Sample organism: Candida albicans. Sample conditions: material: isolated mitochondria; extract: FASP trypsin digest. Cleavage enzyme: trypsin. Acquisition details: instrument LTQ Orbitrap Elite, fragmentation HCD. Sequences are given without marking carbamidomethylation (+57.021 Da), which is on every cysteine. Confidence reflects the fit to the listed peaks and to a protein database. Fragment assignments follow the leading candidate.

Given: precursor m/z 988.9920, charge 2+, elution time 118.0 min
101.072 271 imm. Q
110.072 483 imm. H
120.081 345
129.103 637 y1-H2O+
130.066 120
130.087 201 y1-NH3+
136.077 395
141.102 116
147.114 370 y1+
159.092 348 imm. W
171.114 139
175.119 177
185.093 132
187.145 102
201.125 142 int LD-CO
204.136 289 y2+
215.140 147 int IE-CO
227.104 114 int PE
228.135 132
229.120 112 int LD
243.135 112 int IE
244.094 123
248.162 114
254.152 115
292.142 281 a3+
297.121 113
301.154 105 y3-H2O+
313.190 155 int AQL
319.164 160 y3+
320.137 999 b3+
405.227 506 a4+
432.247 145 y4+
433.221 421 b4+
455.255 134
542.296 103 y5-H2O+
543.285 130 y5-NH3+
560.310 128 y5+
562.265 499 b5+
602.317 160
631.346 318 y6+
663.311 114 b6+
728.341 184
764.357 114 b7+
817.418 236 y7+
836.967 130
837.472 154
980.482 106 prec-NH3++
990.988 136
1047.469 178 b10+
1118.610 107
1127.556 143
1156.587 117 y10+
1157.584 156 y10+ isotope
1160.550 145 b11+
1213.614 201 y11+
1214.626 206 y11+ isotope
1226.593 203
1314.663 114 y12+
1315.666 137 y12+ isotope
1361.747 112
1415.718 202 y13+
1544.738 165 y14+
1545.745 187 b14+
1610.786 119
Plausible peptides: {"[Gln->pyro-Glu]-QAHIETTGPEIWAQLDGK": "99%"}
Modified residues: cyclisation to pyroglutamate on the N-terminus
Elemental formula: C88H133N23O29
Precursor error: +2.8 ppm
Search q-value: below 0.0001
Organism: Candida albicans